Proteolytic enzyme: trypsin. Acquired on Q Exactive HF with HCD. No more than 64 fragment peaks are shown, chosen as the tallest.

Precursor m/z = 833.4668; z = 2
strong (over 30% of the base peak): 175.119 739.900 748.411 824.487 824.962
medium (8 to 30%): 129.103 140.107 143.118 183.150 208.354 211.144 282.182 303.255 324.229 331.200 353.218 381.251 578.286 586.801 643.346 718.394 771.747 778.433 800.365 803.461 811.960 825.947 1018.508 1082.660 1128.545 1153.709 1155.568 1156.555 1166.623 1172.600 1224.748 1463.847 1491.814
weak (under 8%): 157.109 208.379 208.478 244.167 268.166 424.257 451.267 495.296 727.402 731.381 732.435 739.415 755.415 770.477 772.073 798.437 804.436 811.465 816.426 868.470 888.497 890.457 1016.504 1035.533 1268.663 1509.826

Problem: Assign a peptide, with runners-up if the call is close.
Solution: AVPLIHQEGNRLYR (99%)

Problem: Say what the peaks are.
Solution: 175.119 [y1], 451.267 [y3], 778.433 [y6], 1035.533 [y8], 1172.600 [y9], 586.801 [y9^2], 643.346 [y10^2], 748.411 [y12^2], 268.166 [b3], 381.251 [b4], 888.497 [b8], 1491.814 [b13], 157.109 [y1-H2O], 890.457 [y7-NH3], 1018.508 [y8-NH3], 1155.568 [y9-NH3], 578.286 [y9-NH3^2], 1268.663 [y10-NH3], 739.900 [y12-NH3^2], 143.118 [a2], 183.150 [internal-PL-CO], 211.144 [internal-PL], 324.229 [internal-PLI], 718.394 [internal-PLIHQE]

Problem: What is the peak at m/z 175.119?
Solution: That's y1 at m/z 175.119, in other words the last residue (R), charge 1+.

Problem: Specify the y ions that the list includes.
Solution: y1, y3, y6, y8, y9, y10 and y12.

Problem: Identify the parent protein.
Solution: AH receptor-interacting protein (AIP, O00170), residues 178 to 191.